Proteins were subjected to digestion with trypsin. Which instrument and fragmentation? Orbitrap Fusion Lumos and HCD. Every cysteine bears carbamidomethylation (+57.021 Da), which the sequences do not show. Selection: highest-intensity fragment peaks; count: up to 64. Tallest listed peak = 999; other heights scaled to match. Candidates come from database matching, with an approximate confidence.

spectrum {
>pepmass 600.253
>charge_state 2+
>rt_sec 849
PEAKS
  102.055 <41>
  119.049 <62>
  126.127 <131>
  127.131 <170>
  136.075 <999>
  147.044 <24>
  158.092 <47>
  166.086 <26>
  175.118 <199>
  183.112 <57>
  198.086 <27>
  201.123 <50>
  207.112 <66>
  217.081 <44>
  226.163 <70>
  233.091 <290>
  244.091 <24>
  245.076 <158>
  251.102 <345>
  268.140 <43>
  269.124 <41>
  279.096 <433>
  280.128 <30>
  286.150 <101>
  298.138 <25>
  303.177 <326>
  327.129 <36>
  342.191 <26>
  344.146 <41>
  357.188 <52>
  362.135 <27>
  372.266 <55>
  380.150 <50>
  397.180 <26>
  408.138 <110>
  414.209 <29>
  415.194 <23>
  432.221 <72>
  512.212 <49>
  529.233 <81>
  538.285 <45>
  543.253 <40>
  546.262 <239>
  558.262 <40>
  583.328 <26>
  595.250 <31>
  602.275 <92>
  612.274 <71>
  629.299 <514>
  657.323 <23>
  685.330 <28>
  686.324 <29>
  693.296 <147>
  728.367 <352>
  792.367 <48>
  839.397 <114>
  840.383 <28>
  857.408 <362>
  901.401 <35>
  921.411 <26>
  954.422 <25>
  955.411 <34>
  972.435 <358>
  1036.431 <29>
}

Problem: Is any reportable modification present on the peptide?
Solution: Yes. Mods: oxidation on M5.

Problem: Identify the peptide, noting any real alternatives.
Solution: YDEVM[Oxidation]NEQR, very strong

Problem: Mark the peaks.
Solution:
y1: 175.12
y2: 303.18
y3: 432.22
y4: 546.26
y5: 693.30
y6: 792.37
y7: 921.41
y8: 1036.43
b2: 279.10
b3: 408.14
y1-NH3: 158.09
y2-NH3: 286.15
y3-H2O: 414.21
y3-NH3: 415.19
y4-NH3: 529.23
y5-CH4SO: 629.30
y6-CH4SO: 728.37
y7-CH4SO: 857.41
y8-CH4SO: 972.44
a2: 251.10
int. DE-CO: 217.08
int. NE: 244.09
int. DE: 245.08
int. DEV: 344.15
imm(E): 102.06
imm(Y): 136.08

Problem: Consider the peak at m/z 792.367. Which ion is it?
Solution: m/z 792.367 corresponds to y6, i.e. the last 6 residues (VMNEQR), charge 1+.

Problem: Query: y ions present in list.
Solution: y1, y2, y3, y4, y5, y6, y7 and y8.

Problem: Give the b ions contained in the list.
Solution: b2 and b3.